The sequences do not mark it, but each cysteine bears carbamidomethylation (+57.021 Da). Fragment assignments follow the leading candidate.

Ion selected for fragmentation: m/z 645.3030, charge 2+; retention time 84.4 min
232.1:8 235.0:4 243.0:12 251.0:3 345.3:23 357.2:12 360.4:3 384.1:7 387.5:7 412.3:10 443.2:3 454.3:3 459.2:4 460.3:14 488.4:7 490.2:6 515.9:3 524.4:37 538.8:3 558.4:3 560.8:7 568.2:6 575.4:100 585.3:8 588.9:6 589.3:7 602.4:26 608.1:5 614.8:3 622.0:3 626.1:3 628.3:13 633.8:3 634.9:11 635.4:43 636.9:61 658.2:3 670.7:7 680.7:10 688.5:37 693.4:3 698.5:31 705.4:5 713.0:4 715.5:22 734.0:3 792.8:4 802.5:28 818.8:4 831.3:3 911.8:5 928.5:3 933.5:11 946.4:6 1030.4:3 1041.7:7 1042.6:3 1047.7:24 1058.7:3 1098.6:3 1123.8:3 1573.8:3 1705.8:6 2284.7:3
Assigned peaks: y2 +GR 232.1, y3 +L 345.3, y4 +D 460.3, y5 +N[Deamidated] 575.4, y6 +L 688.5, y7 +N 802.5, y8 +M 933.5, y9 +N 1047.7, y9 2+ 524.4, y10 2+ +E 588.9, b3 +LEN 357.2, b4 +M 488.4, b5 +N 602.4, b6 +L 715.5, b9 +N[Deamidated]DL 1058.7, y5-NH3 558.4, b5-NH3 585.3, b6-NH3 698.5, b8-NH3 928.5, b10-NH3 1098.6
Peptide matches:
1. LENMNLN[Deamidated]DLGR - very strong, 99%
Mods: deamidation on N7; Monoisotopic mass: 1288.6082 Da; Precursor error: -12.9 ppm; Explained intensity: 56%; Cleavages seen: 9 of 10; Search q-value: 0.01; Protein: Chaperonin GroEL (groL, A0A975BD65); Protein positions: 308-318; Taxon: Desulfonema limicola; Measured neutral mass: 1288.591 Da

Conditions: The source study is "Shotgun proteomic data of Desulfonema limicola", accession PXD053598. Sample species: Desulfonema limicola str. Jadebusen. Recorded for this sample: strain: Jadebusen; material: cells; extract: whole-cell urea/thiourea lysate, tryptic in-solution digest (shotgun). For digestion, trypsin was used. Note that the instrument was Bruker Daltonics amaZon series. The fragment scans are low resolution (about ±0.5 m/z).